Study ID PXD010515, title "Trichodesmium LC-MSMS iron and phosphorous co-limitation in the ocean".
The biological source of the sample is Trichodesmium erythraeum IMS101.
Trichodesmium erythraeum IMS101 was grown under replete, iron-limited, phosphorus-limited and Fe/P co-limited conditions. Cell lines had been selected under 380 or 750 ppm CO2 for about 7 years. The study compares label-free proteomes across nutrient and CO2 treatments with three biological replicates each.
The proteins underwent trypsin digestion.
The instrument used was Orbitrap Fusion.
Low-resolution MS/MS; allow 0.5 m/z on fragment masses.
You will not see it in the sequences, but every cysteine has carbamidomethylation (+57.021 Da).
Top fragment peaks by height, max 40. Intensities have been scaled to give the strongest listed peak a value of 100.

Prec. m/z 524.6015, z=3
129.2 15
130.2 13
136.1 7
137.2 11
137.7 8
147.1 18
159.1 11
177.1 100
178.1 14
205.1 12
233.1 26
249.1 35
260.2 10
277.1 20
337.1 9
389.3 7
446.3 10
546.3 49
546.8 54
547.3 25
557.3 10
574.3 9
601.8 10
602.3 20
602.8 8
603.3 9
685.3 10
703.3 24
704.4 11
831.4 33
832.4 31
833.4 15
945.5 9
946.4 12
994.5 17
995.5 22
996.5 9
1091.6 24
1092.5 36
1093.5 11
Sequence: GFFEPYKEQWLK, confident
Modified residues: none
Chemical formula: C78H106N16O19
Calculated mass: 1570.7820 Da
Share of listed intensity explained: 49%
Cleavages seen: 9 of 11
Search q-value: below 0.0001
Protein: Methyltransferase type 11 (Tery_4441, Q10WE6)
Peak annotations:
129.2: y1-H2O
136.1: imm(Y)
147.1: y1
159.1: imm(W)
177.1: a2
205.1: b2
260.2: y2
446.3: y3
546.8: y8^2
557.3: y4-NH3
574.3: y4
601.8: y9-H2O^2
685.3: y5-H2O
703.3: y5
704.4: y5 M+1
831.4: y6
994.5: y7
1091.6: y8